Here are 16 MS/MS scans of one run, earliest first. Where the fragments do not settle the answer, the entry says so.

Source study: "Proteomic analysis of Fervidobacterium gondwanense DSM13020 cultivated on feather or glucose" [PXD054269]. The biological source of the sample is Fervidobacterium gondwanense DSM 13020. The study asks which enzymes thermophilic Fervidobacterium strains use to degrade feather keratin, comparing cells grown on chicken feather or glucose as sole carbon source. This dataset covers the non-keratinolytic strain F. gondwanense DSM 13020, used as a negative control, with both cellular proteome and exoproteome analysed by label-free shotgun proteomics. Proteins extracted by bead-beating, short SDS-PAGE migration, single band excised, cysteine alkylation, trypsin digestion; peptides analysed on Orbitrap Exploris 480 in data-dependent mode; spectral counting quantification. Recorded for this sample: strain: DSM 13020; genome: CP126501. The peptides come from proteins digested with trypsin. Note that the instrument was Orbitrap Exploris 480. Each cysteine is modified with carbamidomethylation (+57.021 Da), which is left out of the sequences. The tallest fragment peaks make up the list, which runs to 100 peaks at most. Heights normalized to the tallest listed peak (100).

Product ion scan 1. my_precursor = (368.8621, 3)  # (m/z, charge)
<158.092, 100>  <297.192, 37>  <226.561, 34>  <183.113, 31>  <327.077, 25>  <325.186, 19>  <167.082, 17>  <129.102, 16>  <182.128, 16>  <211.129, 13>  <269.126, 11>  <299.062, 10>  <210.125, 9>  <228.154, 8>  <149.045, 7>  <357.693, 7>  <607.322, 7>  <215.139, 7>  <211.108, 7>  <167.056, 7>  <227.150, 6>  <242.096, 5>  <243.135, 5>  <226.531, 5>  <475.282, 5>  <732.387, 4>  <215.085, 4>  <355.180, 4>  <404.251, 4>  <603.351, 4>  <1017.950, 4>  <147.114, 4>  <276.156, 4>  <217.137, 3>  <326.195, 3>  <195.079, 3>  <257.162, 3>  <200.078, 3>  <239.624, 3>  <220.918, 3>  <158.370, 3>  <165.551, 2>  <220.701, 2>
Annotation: 129.102: y1-H2O; 147.114: y1; 242.096: b2-H2O; 276.156: y2; 355.180: b3-H2O; 357.693: y6-H2O++; 404.251: y3; 475.282: y4; 603.351: y5; 732.387: y6
Rank 1: QMLEQAKEK
Estimated probability: 0.90

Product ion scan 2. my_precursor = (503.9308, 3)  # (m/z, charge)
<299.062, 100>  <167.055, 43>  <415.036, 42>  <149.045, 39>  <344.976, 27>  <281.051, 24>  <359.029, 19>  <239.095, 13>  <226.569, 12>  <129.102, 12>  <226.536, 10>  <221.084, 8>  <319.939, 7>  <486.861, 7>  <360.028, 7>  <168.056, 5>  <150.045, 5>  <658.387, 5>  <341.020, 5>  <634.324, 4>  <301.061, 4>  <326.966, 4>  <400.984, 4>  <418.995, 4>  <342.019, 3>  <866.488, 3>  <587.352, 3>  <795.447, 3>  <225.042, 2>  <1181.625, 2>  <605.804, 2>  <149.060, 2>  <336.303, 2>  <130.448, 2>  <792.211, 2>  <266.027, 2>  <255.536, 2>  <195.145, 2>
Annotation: 587.352: y5; 634.324: y13++; 658.387: y6; 795.447: y7; 866.488: y8
Rank 1: GGKGGASEAHAELVAR
Estimated probability: 0.90

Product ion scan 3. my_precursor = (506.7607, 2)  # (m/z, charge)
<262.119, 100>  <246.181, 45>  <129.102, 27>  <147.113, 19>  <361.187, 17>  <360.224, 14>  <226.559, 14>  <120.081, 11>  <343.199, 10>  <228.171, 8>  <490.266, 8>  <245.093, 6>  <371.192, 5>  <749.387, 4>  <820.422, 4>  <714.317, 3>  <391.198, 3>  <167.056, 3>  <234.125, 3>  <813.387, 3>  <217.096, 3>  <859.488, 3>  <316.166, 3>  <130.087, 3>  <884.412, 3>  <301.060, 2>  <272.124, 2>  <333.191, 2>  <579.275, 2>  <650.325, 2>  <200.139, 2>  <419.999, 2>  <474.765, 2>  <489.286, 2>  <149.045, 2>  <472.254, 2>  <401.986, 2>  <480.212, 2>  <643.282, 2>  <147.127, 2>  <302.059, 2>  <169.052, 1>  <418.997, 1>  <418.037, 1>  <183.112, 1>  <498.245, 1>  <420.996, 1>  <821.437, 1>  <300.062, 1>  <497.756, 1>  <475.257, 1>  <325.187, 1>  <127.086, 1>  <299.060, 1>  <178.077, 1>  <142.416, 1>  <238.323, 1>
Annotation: 129.102: y1-H2O; 130.087: y1-NH3; 147.113: y1; 183.112: b2-NH3; 200.139: b2; 480.212: y4; 497.756: parent-H2O++; 498.245: parent-NH3++; 579.275: y5-CH4SO; 643.282: y5; 714.317: y6; 749.387: y7-CH4SO; 813.387: y7; 820.422: y8-CH4SO; 884.412: y8
Rank 1: KAVAYAM(+15.99)DK
Estimated probability: 0.90

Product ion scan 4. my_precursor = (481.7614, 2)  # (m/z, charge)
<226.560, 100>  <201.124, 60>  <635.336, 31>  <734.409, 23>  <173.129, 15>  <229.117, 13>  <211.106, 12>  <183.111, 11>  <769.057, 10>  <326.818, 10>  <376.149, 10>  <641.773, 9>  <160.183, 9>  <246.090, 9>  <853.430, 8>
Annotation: 201.124: a2; 211.106: b2-H2O; 229.117: b2; 376.149: int SSSN; 635.336: y6; 734.409: y7
Rank 1: EVVSSSNIK
Estimated probability: 0.90

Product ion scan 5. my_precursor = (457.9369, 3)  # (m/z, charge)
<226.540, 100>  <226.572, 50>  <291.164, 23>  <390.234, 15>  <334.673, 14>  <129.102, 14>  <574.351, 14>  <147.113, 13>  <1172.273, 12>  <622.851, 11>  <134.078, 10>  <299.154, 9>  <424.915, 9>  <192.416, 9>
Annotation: 129.102: y1-H2O; 147.113: y1; 291.164: y3; 299.154: b5-NH3++; 334.673: b6-NH3++; 390.234: y4; 574.351: y6
Rank 1: KAREEALALVGSK
Estimated probability: 0.90

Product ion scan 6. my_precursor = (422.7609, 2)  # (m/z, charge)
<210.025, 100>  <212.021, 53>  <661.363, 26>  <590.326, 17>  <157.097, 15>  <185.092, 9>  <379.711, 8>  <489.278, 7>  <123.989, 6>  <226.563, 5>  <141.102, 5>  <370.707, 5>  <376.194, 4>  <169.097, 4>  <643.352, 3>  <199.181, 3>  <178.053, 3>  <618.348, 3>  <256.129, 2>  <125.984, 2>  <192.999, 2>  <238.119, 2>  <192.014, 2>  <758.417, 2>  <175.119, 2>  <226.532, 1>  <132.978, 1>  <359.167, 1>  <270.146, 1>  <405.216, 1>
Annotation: 199.181: a2; 618.348: y6
Rank 1: LIVTEAAK
Estimated probability: 0.60

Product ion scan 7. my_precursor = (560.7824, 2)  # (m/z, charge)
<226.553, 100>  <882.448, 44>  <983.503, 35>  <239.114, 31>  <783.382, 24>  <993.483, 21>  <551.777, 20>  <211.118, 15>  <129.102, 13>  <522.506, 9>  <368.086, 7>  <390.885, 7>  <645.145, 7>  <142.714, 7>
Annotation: 211.118: a2; 239.114: b2; 551.777: parent-H2O++; 783.382: y7; 882.448: y8; 983.503: y9
Rank 1: HTVGMYLSGR
Estimated probability: 0.90

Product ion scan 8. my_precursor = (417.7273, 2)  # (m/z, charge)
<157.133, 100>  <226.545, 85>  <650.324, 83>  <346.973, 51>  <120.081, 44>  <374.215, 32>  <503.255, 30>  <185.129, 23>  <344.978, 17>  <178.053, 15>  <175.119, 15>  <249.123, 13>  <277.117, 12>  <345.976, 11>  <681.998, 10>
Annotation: 120.081: imm. F; 157.133: a2; 175.119: y1; 185.129: b2; 249.123: int FE-CO; 277.117: int FE; 374.215: y3; 503.255: y4; 650.324: y5
Rank 1: AIFEAQR
Estimated probability: 0.95

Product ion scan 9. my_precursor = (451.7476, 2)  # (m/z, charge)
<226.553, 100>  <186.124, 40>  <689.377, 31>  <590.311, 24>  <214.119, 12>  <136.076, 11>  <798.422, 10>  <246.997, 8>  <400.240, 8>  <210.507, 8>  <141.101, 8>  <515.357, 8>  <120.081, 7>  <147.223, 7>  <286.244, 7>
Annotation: 186.124: a2; 214.119: b2; 590.311: y5; 689.377: y6
Rank 1: NVVLMNGR
Estimated probability: 0.90

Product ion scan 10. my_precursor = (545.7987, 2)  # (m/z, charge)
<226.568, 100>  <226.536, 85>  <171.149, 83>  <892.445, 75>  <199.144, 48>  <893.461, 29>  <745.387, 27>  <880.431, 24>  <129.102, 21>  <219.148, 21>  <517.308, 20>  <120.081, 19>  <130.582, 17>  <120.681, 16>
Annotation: 120.081: imm. F; 129.102: y1-H2O; 171.149: a2; 199.144: b2; 517.308: y5; 745.387: y7; 892.445: y8
Rank 1: VVFNNEAGLK
Estimated probability: 0.90

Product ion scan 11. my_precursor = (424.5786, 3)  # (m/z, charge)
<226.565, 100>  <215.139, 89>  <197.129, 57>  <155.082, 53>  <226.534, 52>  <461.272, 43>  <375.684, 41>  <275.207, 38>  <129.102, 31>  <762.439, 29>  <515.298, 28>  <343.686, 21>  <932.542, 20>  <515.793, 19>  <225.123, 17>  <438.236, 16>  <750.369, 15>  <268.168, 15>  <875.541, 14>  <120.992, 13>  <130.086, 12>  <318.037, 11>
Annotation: 129.102: y1-H2O; 130.086: y1-NH3; 215.139: a2; 225.123: b2-H2O; 268.168: int LPG; 275.207: y2; 461.272: y4; 515.298: y10++; 762.439: y7; 932.542: y9
Rank 1: ELPGITSIADKK
Estimated probability: 0.90

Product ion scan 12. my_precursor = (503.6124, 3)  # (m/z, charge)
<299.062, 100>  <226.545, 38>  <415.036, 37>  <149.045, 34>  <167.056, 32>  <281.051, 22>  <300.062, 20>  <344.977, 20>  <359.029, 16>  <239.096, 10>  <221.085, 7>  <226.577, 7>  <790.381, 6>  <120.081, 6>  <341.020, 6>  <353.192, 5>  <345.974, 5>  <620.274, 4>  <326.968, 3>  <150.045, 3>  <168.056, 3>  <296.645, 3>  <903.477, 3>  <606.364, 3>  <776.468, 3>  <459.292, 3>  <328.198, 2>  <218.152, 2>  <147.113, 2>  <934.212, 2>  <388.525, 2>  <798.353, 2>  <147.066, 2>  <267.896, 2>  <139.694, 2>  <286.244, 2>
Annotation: 120.081: imm. F; 147.113: y1; 218.152: y2; 328.198: y3-H2O; 459.292: y4; 606.364: y5; 620.274: b6; 776.468: y7; 790.381: b8; 903.477: b9
Rank 1: AGGRDYLGLFLQAK
Estimated probability: 0.90

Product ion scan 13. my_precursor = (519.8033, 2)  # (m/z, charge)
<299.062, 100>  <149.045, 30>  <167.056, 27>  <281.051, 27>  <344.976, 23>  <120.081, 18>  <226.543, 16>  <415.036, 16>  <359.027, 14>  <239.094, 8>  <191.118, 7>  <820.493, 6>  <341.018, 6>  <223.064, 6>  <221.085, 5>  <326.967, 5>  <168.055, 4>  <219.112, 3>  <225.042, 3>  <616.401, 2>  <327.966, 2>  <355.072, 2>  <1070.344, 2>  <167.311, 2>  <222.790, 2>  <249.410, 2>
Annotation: 120.081: imm. F; 191.118: a2; 219.112: b2; 616.401: y6; 820.493: y8
Rank 1: FAGFVGSLLK
Estimated probability: 0.60

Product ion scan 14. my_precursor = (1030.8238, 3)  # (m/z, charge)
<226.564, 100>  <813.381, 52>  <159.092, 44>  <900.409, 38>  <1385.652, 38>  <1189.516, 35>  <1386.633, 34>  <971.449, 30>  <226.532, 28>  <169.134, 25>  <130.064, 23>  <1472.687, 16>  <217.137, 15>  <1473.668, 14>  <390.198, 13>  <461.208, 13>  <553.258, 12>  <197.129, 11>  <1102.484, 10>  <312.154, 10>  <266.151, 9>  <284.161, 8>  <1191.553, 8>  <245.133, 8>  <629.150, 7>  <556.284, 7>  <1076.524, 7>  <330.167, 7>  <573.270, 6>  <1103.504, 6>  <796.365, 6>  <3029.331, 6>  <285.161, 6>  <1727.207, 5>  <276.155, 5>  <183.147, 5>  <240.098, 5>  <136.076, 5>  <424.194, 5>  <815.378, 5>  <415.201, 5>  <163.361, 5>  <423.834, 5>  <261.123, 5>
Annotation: 136.076: imm. Y; 159.092: imm. W; 169.134: int PV-CO; 197.129: int PV; 217.137: a2; 245.133: b2; 261.123: int PY; 266.151: int SPV-H2O; 276.155: y2; 284.161: int SPV; 312.154: int IDT-H2O; 330.167: int IDT; 390.198: y3; 415.201: int PVSM; 461.208: b4; 553.258: y4; 556.284: b5-H2O; 573.270: int PVSMAS; 796.365: y6-NH3; 813.381: y6; 900.409: y7; 971.449: y8; 1076.524: b10; 1102.484: y9; 1189.516: y10; 1385.652: y12; 1472.687: y13
Rank 1: MIDTLFNGLAVEQWSPVSMASPYYNEK
Estimated probability: 0.99

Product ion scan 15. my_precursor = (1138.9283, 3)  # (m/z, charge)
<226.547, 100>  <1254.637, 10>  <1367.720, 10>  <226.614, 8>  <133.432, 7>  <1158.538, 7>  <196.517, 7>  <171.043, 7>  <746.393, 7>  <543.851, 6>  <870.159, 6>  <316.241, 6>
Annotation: 1254.637: b11; 1367.720: y13
Rank 1: LKNELPTLESEEISFGFLIGTSLYTDIATGR
Estimated probability: 0.60

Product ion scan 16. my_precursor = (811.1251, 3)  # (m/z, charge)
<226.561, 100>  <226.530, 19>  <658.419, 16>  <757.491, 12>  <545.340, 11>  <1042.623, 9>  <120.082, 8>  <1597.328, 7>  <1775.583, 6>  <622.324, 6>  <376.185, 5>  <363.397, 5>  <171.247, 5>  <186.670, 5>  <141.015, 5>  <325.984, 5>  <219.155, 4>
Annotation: 120.082: imm. F; 376.185: b3; 545.340: y5; 622.324: b5; 658.419: y6; 757.491: y7; 1042.623: y10
Rank 1: FLDFVAPTGNLTIDAVVLVASIR
Estimated probability: 0.90